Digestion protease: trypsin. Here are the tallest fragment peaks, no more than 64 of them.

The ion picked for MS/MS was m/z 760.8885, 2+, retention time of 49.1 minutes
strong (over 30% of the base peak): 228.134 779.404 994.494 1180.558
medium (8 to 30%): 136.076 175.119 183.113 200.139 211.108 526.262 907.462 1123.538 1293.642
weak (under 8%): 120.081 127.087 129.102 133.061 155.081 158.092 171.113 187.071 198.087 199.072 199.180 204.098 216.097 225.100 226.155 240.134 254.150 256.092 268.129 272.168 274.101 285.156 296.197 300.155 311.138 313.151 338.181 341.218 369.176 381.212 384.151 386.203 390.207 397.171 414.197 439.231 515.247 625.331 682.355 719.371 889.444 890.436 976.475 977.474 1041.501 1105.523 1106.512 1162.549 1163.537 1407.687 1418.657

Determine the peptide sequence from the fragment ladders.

Precursor m/z 760.8885, charge 2+, neutral mass 1519.762 Da.

Series: y; read from: C-terminus; start: water plus a proton (19.018):
y1 175.119: +156.101 = R
y2 338.181: +163.062 = Y
y3 439.231: +101.050 = T
y4 526.262: +87.031 = S
y5 625.331: +99.069 = V
y6 682.355: +57.024 = G
y7 779.404: +97.049 = P
y8 907.462: +128.058 = Q
y9 994.494: +87.032 = S
y10 1123.538: +129.044 = E
y11 1180.558: +57.020 = G
y12 1293.642: +113.084 = L/I
y13 1407.687: +114.045 = N
Gap from the last y ion to MH+: 113.08 = L/I

b series from the N-terminal end, starting value H+ (1.007):
b2 228.134: +227.127 = a gap, perhaps A + R, or L/I + N, or Q + V
b3 341.218: +113.084 = L/I

Peptide: INLGESQPGVSTYR | calculated mass: 1519.763 Da. The masses do not tell L from I, so that choice is not read from the ladders.

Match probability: 0.99
Annotation: 779.404 (y7); 228.134 (b2); 1180.558 (y11); 994.494 (y9); 200.139 (a2); 175.119 (y1); 526.262 (y4); 1293.642 (y12); 211.108 (b2-NH3); 136.076 (Imm-Y); 907.462 (y8); 1123.538 (y10); 187.071 (int GE); 300.155 (int LGE); 171.113 (int LG); 285.156 (int NLG); 414.197 (int NLGE); 216.097 (int SQ); 254.150 (int PGV); 682.355 (y6); 341.218 (b3); 127.087 (int PG-CO); 890.436 (y8-NH3); 198.087 (int SQ-H2O); 338.181 (y2); 158.092 (y1-NH3); 1163.537 (y11-NH3); 381.212 (b4-NH3); 274.101 (int GES); 439.231 (y3); 625.331 (y5); 155.081 (int PG); 1162.549 (y11-H2O); 1407.687 (y13); 977.474 (y9-NH3); 313.151 (int SQP); 390.207 (y7++); 889.444 (y8-H2O); 1105.523 (y10-H2O); 256.092 (int GES-H2O); 1106.512 (y10-NH3); 976.475 (y9-H2O)